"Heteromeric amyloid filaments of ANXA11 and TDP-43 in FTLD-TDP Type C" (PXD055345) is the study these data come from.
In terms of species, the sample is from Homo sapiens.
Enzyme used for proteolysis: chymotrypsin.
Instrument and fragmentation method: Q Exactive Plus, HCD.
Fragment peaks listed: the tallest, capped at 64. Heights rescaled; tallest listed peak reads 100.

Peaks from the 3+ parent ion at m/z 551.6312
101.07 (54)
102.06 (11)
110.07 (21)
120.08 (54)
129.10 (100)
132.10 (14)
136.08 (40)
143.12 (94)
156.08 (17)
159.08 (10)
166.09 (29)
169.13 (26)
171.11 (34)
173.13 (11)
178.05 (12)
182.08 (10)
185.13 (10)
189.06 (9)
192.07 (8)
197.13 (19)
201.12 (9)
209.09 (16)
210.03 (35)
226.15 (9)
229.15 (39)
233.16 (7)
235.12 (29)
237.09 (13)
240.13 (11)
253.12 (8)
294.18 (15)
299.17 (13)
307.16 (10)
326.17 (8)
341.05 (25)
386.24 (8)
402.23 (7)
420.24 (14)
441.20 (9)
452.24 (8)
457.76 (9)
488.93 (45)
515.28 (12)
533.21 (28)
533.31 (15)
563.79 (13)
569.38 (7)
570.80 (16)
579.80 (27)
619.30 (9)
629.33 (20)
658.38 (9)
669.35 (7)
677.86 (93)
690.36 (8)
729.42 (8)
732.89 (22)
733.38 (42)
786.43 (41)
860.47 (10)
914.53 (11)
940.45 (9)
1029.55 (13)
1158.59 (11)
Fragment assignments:
132.10 y1 +L
229.15 y2 +P
786.43 y7
914.53 y8 +K
457.76 y8 2+
1029.55 y9 +D
515.28 y9 2+
1158.59 y10 +E
579.80 y10 2+
629.33 y11 2+ +V
677.86 y12 2+ +P
452.24 y12 3+
171.11 b2 +GI
299.17 b3 +Q
570.80 y10-H2O 2+
669.35 y12-NH3 2+
732.89 y13-H2O 2+
733.38 y13-NH3 2+
143.12 a2
326.17 internal PVE
441.20 internal PVED
101.07 immonium Q
102.06 immonium E
Sequences that fit:
  GIQPVEDKGAC[+57.0215]RLPL | 99%
Mods: carbamidomethylation on C11; Formula: C71H121N21O22S; Calculated monoisotopic mass: 1651.8716 Da; Precursor mass error: +0.1 ppm; Share of listed intensity explained: 45%; Bond coverage: 9 of 14; Order taken from the database: G1-I2, G9-L13